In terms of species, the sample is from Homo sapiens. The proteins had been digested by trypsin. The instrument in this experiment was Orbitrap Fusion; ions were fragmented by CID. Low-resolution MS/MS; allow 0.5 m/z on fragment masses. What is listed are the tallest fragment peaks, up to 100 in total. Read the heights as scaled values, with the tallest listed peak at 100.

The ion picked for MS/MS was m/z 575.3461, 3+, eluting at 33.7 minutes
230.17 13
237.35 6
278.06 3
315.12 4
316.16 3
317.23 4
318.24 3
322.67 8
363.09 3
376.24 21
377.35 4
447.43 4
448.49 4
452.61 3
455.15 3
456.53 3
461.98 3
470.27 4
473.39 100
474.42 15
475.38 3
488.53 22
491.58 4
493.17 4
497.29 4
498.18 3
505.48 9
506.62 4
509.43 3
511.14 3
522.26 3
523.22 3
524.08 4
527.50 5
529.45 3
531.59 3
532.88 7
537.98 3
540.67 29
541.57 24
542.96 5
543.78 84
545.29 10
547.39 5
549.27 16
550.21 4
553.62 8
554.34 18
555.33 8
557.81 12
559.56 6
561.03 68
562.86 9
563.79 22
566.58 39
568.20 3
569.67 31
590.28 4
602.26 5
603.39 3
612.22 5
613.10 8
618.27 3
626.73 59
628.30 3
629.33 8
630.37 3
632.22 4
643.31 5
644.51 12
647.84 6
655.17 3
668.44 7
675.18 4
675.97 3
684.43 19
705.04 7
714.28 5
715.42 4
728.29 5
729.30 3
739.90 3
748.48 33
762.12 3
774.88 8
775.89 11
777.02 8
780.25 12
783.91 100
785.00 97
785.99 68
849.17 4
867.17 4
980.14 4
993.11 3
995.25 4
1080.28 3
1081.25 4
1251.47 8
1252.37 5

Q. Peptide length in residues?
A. 13 residues in total.

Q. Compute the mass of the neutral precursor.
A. 1723.016 Da, obtained as 3 × (m/z − 1.00728).

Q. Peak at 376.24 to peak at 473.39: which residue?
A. Peak-to-peak difference 97.15; matches proline (P), residue mass 97.05.

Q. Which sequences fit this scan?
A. [+229.1629]-SNGRPPTAAAVPK[+229.1629]
Est. probability: 99%

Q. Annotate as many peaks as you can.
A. 376.24 y1+; 473.39 y2+; 317.23 b1+; 488.53 b3+; 644.51 b4+; 626.73 b11++; 322.67 y4++ or b4++; 569.67 parent-H2O+++; 377.35 y1+ isotope; 474.42 y2+ isotope

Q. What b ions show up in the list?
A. b1, b3, b4 and b11.

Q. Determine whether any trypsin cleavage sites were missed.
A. Missed sites: 0.

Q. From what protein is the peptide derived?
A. Mechanosensitive cation channel TMEM63B (TMEM63B, Q5T3F8), residues 755 to 767.